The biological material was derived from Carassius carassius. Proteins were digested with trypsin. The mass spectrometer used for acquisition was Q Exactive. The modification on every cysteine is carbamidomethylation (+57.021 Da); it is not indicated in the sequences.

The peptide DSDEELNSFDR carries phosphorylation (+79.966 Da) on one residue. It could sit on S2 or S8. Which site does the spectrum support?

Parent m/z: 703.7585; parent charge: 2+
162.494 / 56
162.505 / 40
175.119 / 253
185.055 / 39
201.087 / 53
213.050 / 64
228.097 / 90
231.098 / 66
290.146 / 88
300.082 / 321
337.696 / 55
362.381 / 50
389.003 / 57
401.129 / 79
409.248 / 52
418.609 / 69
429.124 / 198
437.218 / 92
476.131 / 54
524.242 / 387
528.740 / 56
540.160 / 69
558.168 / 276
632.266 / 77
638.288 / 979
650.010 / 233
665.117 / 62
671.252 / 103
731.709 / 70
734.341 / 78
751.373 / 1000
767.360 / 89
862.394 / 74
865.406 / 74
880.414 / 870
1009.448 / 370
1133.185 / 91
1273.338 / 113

S2 fits y5 at 638.288, y6 at 751.373 and y7 at 880.414; the alternative, S8, fails to. The modification resides on S2; written in full, DS(ph)DEELNSFDR.

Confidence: 0.99
Ion assignments:
y6: 751.373
y5: 638.288
y7: 880.414
y4: 524.242
b3-H3PO4: 300.082
b5-H3PO4: 558.168
y1: 175.119
b4-H3PO4: 429.124
b6-H3PO4: 671.252
y3: 437.218
y2: 290.146
y6-NH3: 734.341
b2-H3PO4: 185.055